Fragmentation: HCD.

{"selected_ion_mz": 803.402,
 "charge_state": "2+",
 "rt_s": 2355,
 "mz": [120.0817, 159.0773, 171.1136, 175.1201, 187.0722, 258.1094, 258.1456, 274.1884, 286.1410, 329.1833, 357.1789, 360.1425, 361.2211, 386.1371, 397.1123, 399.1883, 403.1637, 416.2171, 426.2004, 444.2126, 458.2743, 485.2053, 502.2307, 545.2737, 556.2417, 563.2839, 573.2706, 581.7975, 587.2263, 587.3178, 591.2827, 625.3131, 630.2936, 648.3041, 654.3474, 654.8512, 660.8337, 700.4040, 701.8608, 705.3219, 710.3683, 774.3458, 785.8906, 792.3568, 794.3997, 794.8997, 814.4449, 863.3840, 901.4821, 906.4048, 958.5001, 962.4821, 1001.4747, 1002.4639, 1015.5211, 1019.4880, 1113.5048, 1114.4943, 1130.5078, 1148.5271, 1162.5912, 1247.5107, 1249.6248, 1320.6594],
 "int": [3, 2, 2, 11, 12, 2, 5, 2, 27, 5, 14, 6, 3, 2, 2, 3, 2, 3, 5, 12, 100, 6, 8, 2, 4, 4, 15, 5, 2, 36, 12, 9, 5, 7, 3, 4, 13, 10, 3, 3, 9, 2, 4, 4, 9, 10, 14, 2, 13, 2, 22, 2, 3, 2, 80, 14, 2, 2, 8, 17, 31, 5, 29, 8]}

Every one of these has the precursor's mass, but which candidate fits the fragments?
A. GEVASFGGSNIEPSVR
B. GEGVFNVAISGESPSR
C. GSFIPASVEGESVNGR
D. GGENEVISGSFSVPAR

Choose A, GEVASFGGSNIEPSVR. b and y ions matched in the spectrum: 28 for A, 3 for B, 1 for C and 1 for D.

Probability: 99%
Fragment ions:
y1: 175.1201
y2: 274.1884
y3: 361.2211
y4: 458.2743
y5: 587.3178
y6: 700.4040
y7: 814.4449
y8: 901.4821
y9: 958.5001
y10: 1015.5211
y11: 1162.5912
y11++: 581.7975
y12: 1249.6248
y12++: 625.3131
y13: 1320.6594
y13++: 660.8337
y14++: 710.3683
b2: 187.0722
b3: 286.1410
b4: 357.1789
b5: 444.2126
b6: 591.2827
b7: 648.3041
b8: 705.3219
b9: 792.3568
b10: 906.4048
b11: 1019.4880
b12: 1148.5271
y14-NH3++: 701.8608
b5-H2O: 426.2004
b6-H2O: 573.2706
b7-H2O: 630.2936
b9-H2O: 774.3458
b11-H2O: 1001.4747
b11-NH3: 1002.4639
b12-H2O: 1130.5078
a2: 159.0773
a3: 258.1456
a4: 329.1833
a5: 416.2171
a6: 563.2839
parent-H2O++: 794.3997
internal-VA: 171.1136
imm(F): 120.0817
parent-H2O++ 13C: 794.8997